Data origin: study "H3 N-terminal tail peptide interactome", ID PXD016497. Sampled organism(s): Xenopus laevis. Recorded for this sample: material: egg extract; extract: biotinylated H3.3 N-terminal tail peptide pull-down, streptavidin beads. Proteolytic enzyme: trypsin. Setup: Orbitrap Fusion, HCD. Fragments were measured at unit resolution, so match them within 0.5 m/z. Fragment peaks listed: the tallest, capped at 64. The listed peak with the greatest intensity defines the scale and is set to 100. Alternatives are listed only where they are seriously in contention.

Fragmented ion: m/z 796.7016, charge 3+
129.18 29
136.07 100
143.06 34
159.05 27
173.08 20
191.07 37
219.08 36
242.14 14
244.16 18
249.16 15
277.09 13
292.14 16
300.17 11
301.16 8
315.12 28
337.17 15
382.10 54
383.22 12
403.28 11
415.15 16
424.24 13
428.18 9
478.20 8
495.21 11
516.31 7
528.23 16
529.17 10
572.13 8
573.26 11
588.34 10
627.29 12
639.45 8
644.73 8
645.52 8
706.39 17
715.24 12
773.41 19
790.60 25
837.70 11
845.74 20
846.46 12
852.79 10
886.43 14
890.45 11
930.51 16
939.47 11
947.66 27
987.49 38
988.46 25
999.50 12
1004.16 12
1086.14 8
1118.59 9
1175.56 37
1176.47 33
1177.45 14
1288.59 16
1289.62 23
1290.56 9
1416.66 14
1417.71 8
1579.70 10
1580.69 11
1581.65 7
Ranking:
1. SMYIWQYQLGMGSESVLHCR: confident, 99%
PTMs: none
Chemical formula: C105H158N28O30S3
Calculated mass: 2387.0861 Da
Error: -1.3 ppm
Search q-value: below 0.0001
Observed mass: 2387.083 Da
Stretches of unproven order: S1-M2, W5-Q6, E14-S15, H18-R20
Ion assignments: 415.15 is y3+ | 528.23 is y4+ | 627.29 is y5+ | 930.51 is y8+ | 987.49 is y9+ | 1118.59 is y10+ | 1175.56 is y11+ | 588.34 is y11++ | 1288.59 is y12+ | 644.73 is y12++ | 1416.66 is y13+ | 1579.70 is y14+ | 790.60 is y14++ | 947.66 is y16++ | 1004.16 is y17++ | 219.08 is b2+ | 382.10 is b3+ | 495.21 is b4+ | 773.41 is b13++ | 191.07 is a2+ | 136.07 is Imm-Y | 159.05 is Imm-W | 383.22 is b3+ isotope | 988.46 is y9+ isotope | 1176.47 is y11+ isotope | 1417.71 is y13+ isotope | 1580.69 is y14+ isotope